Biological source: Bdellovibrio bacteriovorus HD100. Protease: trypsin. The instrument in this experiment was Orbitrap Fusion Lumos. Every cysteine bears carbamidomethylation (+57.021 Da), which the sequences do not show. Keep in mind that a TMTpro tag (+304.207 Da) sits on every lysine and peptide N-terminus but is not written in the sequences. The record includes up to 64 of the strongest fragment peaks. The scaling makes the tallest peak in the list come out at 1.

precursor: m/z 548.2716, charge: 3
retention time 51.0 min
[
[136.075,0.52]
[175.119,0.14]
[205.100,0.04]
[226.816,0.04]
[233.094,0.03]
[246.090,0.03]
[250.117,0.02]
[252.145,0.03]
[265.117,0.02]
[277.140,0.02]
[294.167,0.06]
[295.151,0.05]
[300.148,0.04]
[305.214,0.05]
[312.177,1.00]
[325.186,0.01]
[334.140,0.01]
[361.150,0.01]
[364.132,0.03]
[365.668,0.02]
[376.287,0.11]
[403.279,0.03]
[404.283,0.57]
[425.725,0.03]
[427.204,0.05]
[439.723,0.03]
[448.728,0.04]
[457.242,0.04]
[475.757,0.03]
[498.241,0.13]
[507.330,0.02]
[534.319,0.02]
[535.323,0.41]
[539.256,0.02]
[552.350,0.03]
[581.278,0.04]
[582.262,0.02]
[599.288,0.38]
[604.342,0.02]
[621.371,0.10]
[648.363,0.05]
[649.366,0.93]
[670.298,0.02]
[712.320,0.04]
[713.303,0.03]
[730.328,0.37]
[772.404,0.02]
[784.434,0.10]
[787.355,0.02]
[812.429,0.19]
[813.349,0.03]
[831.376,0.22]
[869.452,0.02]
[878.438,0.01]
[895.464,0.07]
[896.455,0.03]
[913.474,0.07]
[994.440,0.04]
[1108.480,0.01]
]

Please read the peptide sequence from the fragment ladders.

For the precursor at m/z 548.2716 in charge state 3+, the neutral mass is 1641.793 Da.

y series from the C-terminal end, starting value H2O + H+ (19.018):
y1 175.119: +156.101 = R
y2 312.177: +137.058 = H
y3 427.204: +115.027 = D
y4 498.241: +71.037 = A
y5 599.288: +101.047 = T
y6 730.328: +131.040 = M
y7 831.376: +101.048 = T
y8 994.440: +163.064 = Y
y9 1108.480: +114.040 = N
Whole peptide (MH+) minus the last y ion: 534.32 = a gap (could be M + V, after taking off the terminal +304.21, in either order)

b-ion ladder, read starting at the N-terminus, from a single proton (1.007):
b1 404.283: +403.276 = V with the terminal +304.21
b2 535.323: +131.040 = M
b3 649.366: +114.043 = N
b4 812.429: +163.063 = Y
b5 913.474: +101.045 = T

The peptide comes out as VMNYTMTADHR, calculated mass 1641.793 Da.

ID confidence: 99%
Annotated peaks:
136.075: immonium Y
175.119: y(1)
205.100: y(3)-H2O^2
233.094: internal TM
246.090: internal MN
265.117: internal YT
294.167: y(2)-H2O
295.151: y(2)-NH3
300.148: y(5)^2
305.214: tag ion
312.177: y(2)
334.140: internal TMT
365.668: y(6)^2
376.287: a(1)
404.283: b(1)
427.204: y(3)
498.241: y(4)
507.330: a(2)
535.323: b(2)
581.278: y(5)-H2O
582.262: y(5)-NH3
599.288: y(5)
621.371: a(3)
649.366: b(3)
712.320: y(6)-H2O
713.303: y(6)-NH3
730.328: y(6)
784.434: a(4)
812.429: b(4)
831.376: y(7)
895.464: b(5)-H2O
896.455: b(5)-NH3
913.474: b(5)
994.440: y(8)
1108.480: y(9)